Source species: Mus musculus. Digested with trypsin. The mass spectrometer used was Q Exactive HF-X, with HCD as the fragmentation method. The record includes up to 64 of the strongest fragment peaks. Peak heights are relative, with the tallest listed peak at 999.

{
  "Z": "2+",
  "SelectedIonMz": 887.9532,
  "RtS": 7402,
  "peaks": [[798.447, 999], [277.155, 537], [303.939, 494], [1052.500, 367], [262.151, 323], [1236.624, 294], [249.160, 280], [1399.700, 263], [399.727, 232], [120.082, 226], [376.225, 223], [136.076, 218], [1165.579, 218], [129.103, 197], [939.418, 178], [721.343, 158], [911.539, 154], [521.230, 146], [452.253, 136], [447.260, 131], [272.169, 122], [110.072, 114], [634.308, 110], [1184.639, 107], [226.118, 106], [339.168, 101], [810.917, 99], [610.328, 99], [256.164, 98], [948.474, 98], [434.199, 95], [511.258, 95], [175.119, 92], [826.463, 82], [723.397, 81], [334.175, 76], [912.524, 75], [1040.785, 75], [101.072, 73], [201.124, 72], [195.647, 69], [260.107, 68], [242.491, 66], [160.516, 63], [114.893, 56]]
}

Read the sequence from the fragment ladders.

The neutral mass is 1773.892 Da for the 2+ precursor at m/z 887.9532.

The y-ion series, read from the C-terminus, with a start of 19.018 (water plus a proton):
y1 175.119: +156.101 = R
y2 262.151: +87.032 = S
y4 434.199: +172.048 = tentatively D + G, order unknown
y5 521.230: +87.031 = S
y6 634.308: +113.078 = L/I
y7 721.343: +87.035 = S
y ion 939.418: +218.075 = tentatively A + M(+15.99), or M + S, order unknown
y ion 1052.500: +113.082 = L/I
y ion 1165.579: +113.079 = L/I
y ion 1236.624: +71.045 = A
y ion 1399.700: +163.076 = Y
Gap between the last y ion and the whole peptide (MH+): 375.20 = unidentified residues

The b series goes from the N-terminus, and its starting value is a proton (1.007):
b2 277.155: +276.148 = tentatively L/I + Y, order unknown
b3 376.225: +99.070 = V
b5 610.328: +234.103 = tentatively A + Y, or F + S, or H + P, order unknown
b6 723.397: +113.069 = L/I

From these steps alone: <gap 276.148>VYALL<gap 218.075>SLS<gap 172.048>SR. L is written for L/I.

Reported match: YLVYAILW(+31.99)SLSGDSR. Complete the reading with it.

YL weighs 276.147, for the gap of 276.148.
W(+31.99) weighs 218.069, for the gap of 218.075.
GD weighs 172.048, for the gap of 172.048.
Calculated mass 1773.894 Da; observed 1773.892 Da.

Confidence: probable, 90%
Fragment assignments: 277.155 -> b2, 1052.500 -> y9, 262.151 -> y2, 1236.624 -> y11, 249.160 -> a2, 1399.700 -> y12, 376.225 -> b3, 136.076 -> immonium Y, 1165.579 -> y10, 939.418 -> y8, 721.343 -> y7, 521.230 -> y5, 447.260 -> int. LVYA, 634.308 -> y6, 610.328 -> b5, 434.199 -> y4, 175.119 -> y1, 723.397 -> b6, 334.175 -> int. VYA, 201.124 -> int. SL